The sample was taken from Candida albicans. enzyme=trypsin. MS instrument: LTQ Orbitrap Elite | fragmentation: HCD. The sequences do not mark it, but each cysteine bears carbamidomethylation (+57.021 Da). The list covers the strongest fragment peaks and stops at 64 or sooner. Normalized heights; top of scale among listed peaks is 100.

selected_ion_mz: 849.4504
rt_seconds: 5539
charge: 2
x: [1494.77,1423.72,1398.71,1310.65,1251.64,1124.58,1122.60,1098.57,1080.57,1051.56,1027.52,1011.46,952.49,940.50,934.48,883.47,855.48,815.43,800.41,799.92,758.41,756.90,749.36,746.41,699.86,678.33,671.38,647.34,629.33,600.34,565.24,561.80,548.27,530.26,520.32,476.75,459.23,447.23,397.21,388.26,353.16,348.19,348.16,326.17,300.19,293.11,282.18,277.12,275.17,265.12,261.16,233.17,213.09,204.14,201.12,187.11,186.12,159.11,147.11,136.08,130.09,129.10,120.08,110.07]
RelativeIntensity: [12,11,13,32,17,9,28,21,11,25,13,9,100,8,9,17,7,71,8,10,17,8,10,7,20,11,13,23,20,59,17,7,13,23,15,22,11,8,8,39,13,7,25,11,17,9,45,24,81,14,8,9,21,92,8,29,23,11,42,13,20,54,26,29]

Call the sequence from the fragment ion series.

Given a precursor m/z of 849.4504 and a charge of 2+, the neutral mass equals 1696.886 Da.

y-ion ladder, read starting at the C-terminus, from H2O plus a proton (19.018):
y1 147.11: +128.09 = K
y2 204.14: +57.03 = G
y3 275.17: +71.03 = A
y4 388.26: +113.09 = L/I
y6 600.34: +212.08 = a gap, perhaps D + P
y7 671.38: +71.04 = A
y8 758.41: +87.03 = S
y9 815.43: +57.02 = G
y10 952.49: +137.06 = H
y11 1051.56: +99.07 = V
y12 1122.60: +71.04 = A
y13 1251.64: +129.04 = E
y14 1398.71: +147.07 = F
Remainder from the last y ion to MH+: 299.18 = residues not identified by this step

We read the b series from the N-terminus, starting from a proton (1.007):
b2 187.11: +186.10 = a gap, perhaps S + V
b3 300.19: +113.08 = L/I
b ion 647.34: +347.15 = residues not identified by this step
b ion 746.41: +99.07 = V
b ion 883.47: +137.06 = H
b ion 940.50: +57.03 = G
b ion 1027.52: +87.02 = S
b ion 1098.57: +71.05 = A
b ion 1310.65: +212.08 = a gap, perhaps D + P
b ion 1423.72: +113.07 = L/I
b ion 1494.77: +71.05 = A
What is left from the last b ion to MH+ less water: 185.11 = a gap, perhaps G + K

Sequence with mass gaps: (186.10 Da)LFEAVHGSA(212.08 Da)LAGK. I and L are not distinguished.

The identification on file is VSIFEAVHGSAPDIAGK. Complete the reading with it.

186.10 = VS (calculated 186.100)
212.08 = PD (calculated 212.080)
The whole peptide comes to 1696.878 Da, against 1696.886 measured.

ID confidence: confident, 99%
Annotated peaks: 110.07 = imm H; 120.08 = imm F; 129.10 = y1-H2O; 130.09 = y1-NH3; 147.11 = y1; 159.11 = a2; 186.12 = y2-H2O; 187.11 = b2; 201.12 = internal-SI; 204.14 = y2; 213.09 = internal-PD; 233.17 = internal-IF-CO; 261.16 = internal-IF; 275.17 = y3; 277.12 = internal-FE; 282.18 = b3-H2O; 300.19 = b3; 326.17 = internal-PDI; 348.16 = internal-FEA; 348.19 = internal-SIF; 353.16 = internal-HGSA; 388.26 = y4; 397.21 = internal-APDI; 447.23 = internal-FEAV; 476.75 = y10++; 561.80 = y12++; 600.34 = y6; 629.33 = b6-H2O; 647.34 = b6; 671.38 = y7; 699.86 = y14++; 746.41 = b7; 758.41 = y8; 799.92 = y16++; 815.43 = y9; 855.48 = a8; 883.47 = b8; 934.48 = y10-H2O; 940.50 = b9; 952.49 = y10; 1027.52 = b10; 1051.56 = y11; 1098.57 = b11; 1122.60 = y12; 1251.64 = y13; 1310.65 = b13; 1398.71 = y14; 1423.72 = b14; 1494.77 = b15